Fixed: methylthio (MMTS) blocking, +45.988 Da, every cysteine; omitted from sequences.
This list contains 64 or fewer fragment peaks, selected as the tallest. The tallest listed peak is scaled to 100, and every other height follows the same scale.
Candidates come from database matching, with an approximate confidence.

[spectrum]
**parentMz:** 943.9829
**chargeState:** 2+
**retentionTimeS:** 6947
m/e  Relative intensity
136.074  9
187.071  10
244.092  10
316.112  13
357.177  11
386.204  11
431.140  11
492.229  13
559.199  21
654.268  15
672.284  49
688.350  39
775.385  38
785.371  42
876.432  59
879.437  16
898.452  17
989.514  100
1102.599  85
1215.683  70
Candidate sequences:
1. DAEDQLLIITSPVSEEK	high
PTMs: none | Chemical formula: C81H135N19O32 | Calculated monoisotopic mass: 1885.9521 Da | Precursor error: -0.4 ppm | Explained intensity: 94% | Backbone bonds with an ion: 11 of 16 | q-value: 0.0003 | Protein: KASH domain-containing protein (HPBE_LOCUS4197, A0A3P8AH06) | Protein positions: 1027-1043 | Organism: Heligmosomoides polygyrus | Order taken from the database: D1-A2, P12-V13, S14-K17
Interpreted peaks: 492.229 -> y4, 688.350 -> y6, 775.385 -> y7, 876.432 -> y8, 989.514 -> y9, 1102.599 -> y10, 1215.683 -> y11, 187.071 -> b2, 316.112 -> b3, 431.140 -> b4, 559.199 -> b5, 672.284 -> b6, 785.371 -> b7, 898.452 -> b8, 654.268 -> b6-H2O, 244.092 -> DQ internal, 357.177 -> DQL internal

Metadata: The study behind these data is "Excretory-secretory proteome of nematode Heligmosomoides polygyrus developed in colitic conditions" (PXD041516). The biological source of the sample is Heligmosomoides polygyrus bakeri. Recorded for this sample: material: excretory-secretory products; time: L4 stage (6 days post infection). Proteins were subjected to digestion with trypsin. Instrument | LTQ Orbitrap Elite.